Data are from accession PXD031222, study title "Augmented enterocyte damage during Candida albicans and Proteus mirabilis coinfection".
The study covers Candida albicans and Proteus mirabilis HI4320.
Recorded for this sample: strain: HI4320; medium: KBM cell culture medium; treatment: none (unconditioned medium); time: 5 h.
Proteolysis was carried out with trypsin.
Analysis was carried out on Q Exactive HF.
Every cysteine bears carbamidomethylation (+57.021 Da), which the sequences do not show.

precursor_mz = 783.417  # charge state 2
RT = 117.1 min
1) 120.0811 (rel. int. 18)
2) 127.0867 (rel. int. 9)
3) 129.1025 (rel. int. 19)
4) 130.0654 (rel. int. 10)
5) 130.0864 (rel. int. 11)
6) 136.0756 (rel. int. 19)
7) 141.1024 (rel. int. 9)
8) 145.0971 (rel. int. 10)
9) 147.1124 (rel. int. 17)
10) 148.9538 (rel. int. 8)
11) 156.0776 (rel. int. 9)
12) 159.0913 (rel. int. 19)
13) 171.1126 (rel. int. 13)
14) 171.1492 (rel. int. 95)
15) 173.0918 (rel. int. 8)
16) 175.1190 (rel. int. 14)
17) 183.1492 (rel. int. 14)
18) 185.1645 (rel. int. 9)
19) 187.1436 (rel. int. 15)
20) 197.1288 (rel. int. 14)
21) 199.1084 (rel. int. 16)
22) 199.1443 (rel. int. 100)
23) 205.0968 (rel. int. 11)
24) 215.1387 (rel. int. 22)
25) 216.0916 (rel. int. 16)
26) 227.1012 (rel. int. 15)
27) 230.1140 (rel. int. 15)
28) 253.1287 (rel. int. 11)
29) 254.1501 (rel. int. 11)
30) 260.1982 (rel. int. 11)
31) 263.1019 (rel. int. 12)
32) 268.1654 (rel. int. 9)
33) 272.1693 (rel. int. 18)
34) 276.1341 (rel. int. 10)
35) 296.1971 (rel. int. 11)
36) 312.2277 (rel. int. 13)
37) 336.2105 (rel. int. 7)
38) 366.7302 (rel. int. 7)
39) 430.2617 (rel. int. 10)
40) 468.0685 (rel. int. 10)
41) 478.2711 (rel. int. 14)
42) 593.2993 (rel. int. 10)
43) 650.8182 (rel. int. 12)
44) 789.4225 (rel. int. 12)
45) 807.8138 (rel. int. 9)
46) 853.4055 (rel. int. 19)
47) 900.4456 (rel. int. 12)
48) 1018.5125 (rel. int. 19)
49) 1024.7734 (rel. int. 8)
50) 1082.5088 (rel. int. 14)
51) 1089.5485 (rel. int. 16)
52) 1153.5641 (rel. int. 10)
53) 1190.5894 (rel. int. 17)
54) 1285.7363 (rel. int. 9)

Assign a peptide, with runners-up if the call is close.
VVITATQM[+15.9949]LDSMIK
Assignment confidence: firm, 99%

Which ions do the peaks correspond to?
y1-H2O (129.1025) | y1-NH3 (130.0864) | y1 (147.1124) | a2 (171.1492) | b2 (199.1443) | y2 (260.1982) | b3 (312.2277) | y4 (478.2711) | y5 (593.2993) | y7-CH4SO (789.4225) | y7 (853.4055) | y9 (1082.5088) | y10 (1153.5641)

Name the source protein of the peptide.
Pyruvate kinase (pykF, B4EWN5, Proteus mirabilis), residues 273 to 286.

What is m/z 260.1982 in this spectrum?
The peak at m/z 260.1982 is the ion y2, which here means the last 2 residues (IK), charge 1+.